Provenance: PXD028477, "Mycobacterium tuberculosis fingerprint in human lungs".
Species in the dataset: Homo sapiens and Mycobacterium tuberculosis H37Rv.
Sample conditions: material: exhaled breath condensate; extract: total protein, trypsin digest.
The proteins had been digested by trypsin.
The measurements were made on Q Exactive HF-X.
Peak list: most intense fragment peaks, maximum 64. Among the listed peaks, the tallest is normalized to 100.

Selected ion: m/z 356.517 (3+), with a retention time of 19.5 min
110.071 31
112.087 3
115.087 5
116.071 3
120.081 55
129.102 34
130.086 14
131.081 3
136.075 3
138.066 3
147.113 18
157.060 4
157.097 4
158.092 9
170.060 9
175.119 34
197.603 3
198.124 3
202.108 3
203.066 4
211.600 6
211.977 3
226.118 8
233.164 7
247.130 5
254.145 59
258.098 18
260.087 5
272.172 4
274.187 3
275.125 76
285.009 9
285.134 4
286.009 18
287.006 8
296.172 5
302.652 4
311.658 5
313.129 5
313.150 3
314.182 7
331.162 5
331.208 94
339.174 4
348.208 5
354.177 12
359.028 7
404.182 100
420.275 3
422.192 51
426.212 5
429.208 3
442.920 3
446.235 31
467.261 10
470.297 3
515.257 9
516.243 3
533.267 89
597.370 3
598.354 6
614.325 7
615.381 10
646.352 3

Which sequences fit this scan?
1. HHFISDGVR (0.99)

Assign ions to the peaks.
404.18,b3-H2O
331.21,y3
533.27,y5
275.13,b2
120.08,F immonium
422.19,b3
129.10,internal GV-CO
175.12,y1
110.07,H immonium
446.24,y4
515.26,y5-H2O
158.09,y1-NH3
314.18,y3-NH3
211.60,b3++
260.09,internal SDG
247.13,a2
311.66,b5++
157.10,internal GV
203.07,internal SD
302.65,b5-H2O++
285.13,internal HF
646.35,y6
274.19,y2
516.24,y5-NH3
112.09,R-NH3 immonium
429.21,y4-NH3
138.07,b2++

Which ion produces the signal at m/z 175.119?
That peak, m/z 175.119, is y1: the last residue (R), charge 1+.

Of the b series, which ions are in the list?
b2, b3 and b5.

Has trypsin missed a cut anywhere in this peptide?
No missed sites.

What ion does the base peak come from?
What appears at m/z 404.182 is b3-H2O, namely the first 3 residues (HHF), charge 1+ after loss of water.